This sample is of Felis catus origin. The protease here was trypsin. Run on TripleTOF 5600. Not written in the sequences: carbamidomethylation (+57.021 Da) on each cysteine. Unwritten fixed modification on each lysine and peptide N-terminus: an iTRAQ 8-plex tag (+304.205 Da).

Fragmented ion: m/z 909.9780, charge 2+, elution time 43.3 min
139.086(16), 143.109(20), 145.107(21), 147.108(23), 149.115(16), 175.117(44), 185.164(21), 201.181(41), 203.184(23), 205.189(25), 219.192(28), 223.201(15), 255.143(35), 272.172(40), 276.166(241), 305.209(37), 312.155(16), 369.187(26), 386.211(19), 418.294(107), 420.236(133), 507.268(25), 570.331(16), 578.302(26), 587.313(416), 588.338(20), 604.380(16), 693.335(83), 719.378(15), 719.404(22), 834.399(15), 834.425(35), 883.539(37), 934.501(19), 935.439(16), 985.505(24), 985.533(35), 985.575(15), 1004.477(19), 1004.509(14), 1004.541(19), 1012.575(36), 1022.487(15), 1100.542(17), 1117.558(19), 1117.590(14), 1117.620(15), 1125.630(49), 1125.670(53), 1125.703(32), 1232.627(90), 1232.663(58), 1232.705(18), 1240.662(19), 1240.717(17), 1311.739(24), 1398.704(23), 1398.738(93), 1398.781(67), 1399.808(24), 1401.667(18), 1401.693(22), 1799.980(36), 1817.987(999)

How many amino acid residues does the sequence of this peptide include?
Its length is 13 residues.

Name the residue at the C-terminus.
Arginine (R).

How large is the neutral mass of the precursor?
It is 1817.941 Da, since (m/z − 1.00728) × 2 gives that value.

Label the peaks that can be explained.
y1 +R at 175.117, y2 +T at 276.166, y5 +PVD at 587.313, y9 at 985.533, y10 +D at 1100.542, y12 +WD at 1401.667, b1 +L at 418.294, b2 +W at 604.380, b3 +D at 719.404, b4 +D at 834.425, b6 +GI at 1004.541, b7 +I at 1117.620, b8 +D at 1232.663, int. DPV at 312.155

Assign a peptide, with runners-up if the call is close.
  LWDDGIIDPVDTR - very strong

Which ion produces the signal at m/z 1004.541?
The signal at m/z 1004.541 corresponds to b6, namely the first 6 residues (LWDDGI), charge 1+.

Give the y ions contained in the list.
y1, y2, y5, y9, y10 and y12.

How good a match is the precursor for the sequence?
The computed m/z is 909.9806; the error is therefore -2.8 ppm.

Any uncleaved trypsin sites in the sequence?
Zero.